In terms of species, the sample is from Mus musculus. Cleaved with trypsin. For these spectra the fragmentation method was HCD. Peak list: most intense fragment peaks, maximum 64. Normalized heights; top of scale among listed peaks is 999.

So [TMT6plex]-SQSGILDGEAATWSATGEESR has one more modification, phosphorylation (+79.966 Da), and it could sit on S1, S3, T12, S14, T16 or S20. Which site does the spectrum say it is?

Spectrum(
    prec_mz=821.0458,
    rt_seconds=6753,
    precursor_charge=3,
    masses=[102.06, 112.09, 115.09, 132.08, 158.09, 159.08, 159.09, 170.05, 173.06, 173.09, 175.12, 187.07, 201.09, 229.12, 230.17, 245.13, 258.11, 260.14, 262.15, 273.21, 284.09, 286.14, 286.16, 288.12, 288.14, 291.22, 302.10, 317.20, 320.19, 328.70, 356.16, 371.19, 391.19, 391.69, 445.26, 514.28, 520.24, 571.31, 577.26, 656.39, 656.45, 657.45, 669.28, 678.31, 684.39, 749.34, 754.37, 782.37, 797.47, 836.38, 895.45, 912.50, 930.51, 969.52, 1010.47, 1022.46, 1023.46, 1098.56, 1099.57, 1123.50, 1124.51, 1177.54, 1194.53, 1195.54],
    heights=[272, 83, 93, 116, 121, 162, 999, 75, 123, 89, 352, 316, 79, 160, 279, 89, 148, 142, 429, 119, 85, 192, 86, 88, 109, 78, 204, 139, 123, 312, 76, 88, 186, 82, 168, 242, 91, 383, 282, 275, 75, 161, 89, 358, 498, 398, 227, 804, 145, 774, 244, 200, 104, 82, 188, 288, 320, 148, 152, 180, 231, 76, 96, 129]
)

Ion evidence (b(1) at 317.20 and b(2) at 445.26) fits S3, not S1. b(5) at 782.37, b(6) at 895.45 and b(7) at 1010.47 can be explained by S3 but not by T12. There is a fit between b(5) at 782.37, y(8) at 836.38 and y(9) at 1022.46 and S3, and none between b(5) at 782.37, y(8) at 836.38 and y(9) at 1022.46 and S14. S3 is the modified position, so the peptide reads [TMT6plex]-SQS[Phospho]GILDGEAATWSATGEESR.

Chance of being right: 0.99
Fragment assignments:
159.09: imm W
782.37: b(5)
836.38: y(8)
684.39: b(5)-98
262.15: y(2)
749.34: y(7)
571.31: b(4)-98
678.31: y(6)
175.12: y(1)
1023.46: y(9)+i
187.07: internal GE
1022.46: y(9)
577.26: y(5)
230.17: whole tag
102.06: imm E
895.45: b(6)
514.28: b(3)-98
1124.51: y(10)+i
754.37: a(5)
302.10: internal DGE
912.50: b(7)-98
286.14: internal LDG
1010.47: b(7)
391.19: y(3)
1123.50: y(10)
445.26: b(2)
159.08: internal SA
229.12: internal LD
1099.57: b(9)-98+i
258.11: internal GEA
1098.56: b(9)-98
797.47: b(6)-98
260.14: internal TW-28
317.20: b(1)
1195.54: y(11)+i
173.06: internal DG
158.09: y(1)-17
288.14: internal TW
1194.53: y(11)
520.24: y(4)
669.28: b(4)
173.09: internal AT
245.13: y(2)-17
288.12: internal TGE
284.09: internal DGE-18
112.09: imm R-17
969.52: b(8)-98
201.09: internal EA